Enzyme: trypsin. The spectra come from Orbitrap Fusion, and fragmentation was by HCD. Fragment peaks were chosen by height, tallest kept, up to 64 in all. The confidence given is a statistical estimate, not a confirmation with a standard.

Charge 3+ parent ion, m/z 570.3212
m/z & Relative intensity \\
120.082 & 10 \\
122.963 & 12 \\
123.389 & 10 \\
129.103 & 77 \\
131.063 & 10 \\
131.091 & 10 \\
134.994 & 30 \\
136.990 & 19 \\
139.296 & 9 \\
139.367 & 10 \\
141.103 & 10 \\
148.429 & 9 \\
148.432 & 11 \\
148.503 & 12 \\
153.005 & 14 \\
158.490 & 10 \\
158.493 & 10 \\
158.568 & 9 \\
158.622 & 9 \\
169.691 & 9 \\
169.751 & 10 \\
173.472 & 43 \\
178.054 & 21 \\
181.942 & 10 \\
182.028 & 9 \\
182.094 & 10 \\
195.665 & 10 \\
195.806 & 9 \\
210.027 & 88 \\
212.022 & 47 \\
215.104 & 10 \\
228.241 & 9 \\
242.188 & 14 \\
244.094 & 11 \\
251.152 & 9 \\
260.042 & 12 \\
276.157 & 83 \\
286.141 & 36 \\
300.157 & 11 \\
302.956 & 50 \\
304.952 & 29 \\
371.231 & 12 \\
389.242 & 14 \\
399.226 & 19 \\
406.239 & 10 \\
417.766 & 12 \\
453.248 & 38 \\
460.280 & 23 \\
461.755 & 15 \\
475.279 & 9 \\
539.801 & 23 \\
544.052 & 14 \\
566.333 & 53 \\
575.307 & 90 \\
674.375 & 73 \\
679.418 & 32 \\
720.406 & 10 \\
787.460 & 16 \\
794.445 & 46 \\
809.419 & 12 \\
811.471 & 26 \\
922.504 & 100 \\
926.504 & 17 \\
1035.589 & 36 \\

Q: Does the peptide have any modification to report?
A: None.

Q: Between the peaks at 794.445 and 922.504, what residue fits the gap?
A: Subtraction gives 128.059, which matches the residue mass of glutamine (Q) (128.059).

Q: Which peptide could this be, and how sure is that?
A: TTLHIIDQLVDAIKE - firm

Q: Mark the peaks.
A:
y2: 276.157
y3: 389.242
y4: 460.280
y5: 575.307
y6: 674.375
y7: 787.460
b4: 453.248
b5: 566.333
b6: 679.418
b7: 794.445
b8: 922.504
b8(2+): 461.755
b9: 1035.589
y3-H2O: 371.231
int VD: 215.104
int IK: 242.188
int DQ: 244.094
int LH: 251.152
int VDA: 286.141
int DAI: 300.157
int LVDA: 399.226

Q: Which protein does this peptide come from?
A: Putative methanol dehydrogenase regulatory protein (moxR, Q1PVI8, Kuenenia stuttgartiensis), residues 320 to 334.

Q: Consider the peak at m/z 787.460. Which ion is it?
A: The ion observed at m/z 787.460 is y7. It represents the last 7 residues (LVDAIKE), charge 1+.

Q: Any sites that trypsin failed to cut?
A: The missed-cleavage count is 1, with no cut after K14.